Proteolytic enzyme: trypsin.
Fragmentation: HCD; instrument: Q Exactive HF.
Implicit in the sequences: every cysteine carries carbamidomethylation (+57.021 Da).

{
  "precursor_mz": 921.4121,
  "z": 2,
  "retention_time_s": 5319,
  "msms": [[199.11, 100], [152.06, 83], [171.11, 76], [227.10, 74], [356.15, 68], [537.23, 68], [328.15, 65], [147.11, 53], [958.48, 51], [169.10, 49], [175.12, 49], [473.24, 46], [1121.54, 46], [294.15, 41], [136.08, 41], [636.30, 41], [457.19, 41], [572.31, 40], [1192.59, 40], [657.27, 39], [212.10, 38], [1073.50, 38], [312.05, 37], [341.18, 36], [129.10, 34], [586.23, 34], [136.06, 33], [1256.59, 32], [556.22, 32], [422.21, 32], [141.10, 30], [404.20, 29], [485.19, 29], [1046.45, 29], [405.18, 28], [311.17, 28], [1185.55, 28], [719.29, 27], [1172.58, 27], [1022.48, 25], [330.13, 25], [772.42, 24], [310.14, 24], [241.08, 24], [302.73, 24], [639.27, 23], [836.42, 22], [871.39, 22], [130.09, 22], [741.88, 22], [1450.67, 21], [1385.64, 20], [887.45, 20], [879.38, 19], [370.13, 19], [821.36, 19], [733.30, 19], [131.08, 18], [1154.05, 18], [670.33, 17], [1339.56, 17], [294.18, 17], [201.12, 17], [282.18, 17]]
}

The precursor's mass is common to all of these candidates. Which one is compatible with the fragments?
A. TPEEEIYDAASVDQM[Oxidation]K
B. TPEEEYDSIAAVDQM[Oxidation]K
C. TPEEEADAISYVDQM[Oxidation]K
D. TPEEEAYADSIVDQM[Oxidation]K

Answer: D
Matching b and y ions: 11 for A, 11 for B, 13 for C and 15 for D.

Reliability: firm, 99%
What each peak is: 199.11 b2, 171.11 a2, 356.15 int. PEE, 537.23 y4, 328.15 b3, 147.11 y1, 958.48 y9-CH4SO, 473.24 y4-CH4SO, 1121.54 y10-CH4SO, 294.15 y2, 136.08 imm. Y, 636.30 y5, 457.19 b4, 572.31 y5-CH4SO, 1192.59 y11-CH4SO, 657.27 b6, 129.10 y1-H2O, 586.23 b5, 1256.59 y11, 556.22 int. PEEEA, 422.21 y3, 404.20 y3-H2O, 485.19 int. PEEE, 405.18 y3-NH3, 1185.55 y10, 719.29 int. PEEEAY, 1022.48 y9, 330.13 int. EEA, 772.42 y7-CH4SO, 310.14 b3-H2O, 639.27 b6-H2O, 836.42 y7, 130.09 y1-NH3, 1450.67 y13-CH4SO, 1385.64 y12, 887.45 y8-CH4SO